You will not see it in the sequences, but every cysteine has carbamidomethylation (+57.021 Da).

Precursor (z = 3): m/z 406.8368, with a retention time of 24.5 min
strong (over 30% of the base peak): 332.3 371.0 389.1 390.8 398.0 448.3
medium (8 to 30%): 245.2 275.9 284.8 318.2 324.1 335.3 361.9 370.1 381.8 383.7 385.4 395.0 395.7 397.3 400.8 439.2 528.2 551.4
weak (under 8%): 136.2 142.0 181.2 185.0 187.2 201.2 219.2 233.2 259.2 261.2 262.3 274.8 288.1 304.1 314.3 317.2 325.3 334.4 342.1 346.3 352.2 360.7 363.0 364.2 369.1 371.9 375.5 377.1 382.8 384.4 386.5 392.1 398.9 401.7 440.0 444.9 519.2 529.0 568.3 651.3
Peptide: YCDPDSYHR[Label:13C(6)]
Estimated confidence: secure, 99%
Also possible: none found
PTMs: a heavy SILAC label on R9
Calculated monoisotopic mass: 1217.4867 Da
Precursor error: +1.5 ppm
Intensity explained: 32%
Bonds covered: 6 of 8
Protein: Splicing factor U2AF 65 kDa subunit (U2af2, P26369)
Protein positions: 463-471
Taxon: Mus musculus
Neutral mass: 1217.489 Da
Residues the ladder does not order: P4-D5, S6-Y7
Peaks accounted for: 181.2 (y1) | 275.9 (y4-H2O++) | 284.8 (y4++) | 318.2 (y2) | 324.1 (b2) | 381.8 (y6-H2O++) | 390.8 (y6++) | 439.2 (b3) | 440.0 (b3 iso1) | 448.3 (y7++) | 528.2 (y8++) | 568.3 (y4) | 651.3 (b5)

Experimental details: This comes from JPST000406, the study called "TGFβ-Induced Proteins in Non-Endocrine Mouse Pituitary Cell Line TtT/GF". organism=Mus musculus. Conditions of this sample: strain: TtT/GF; material: cultured cells; silac mix: vehicle (light) and TGFβ (heavy); fraction: fraction 9. The peptides come from proteins digested with trypsin. These spectra were measured on LTQ Orbitrap. Fragment masses are of low resolution, good to about 0.5 m/z.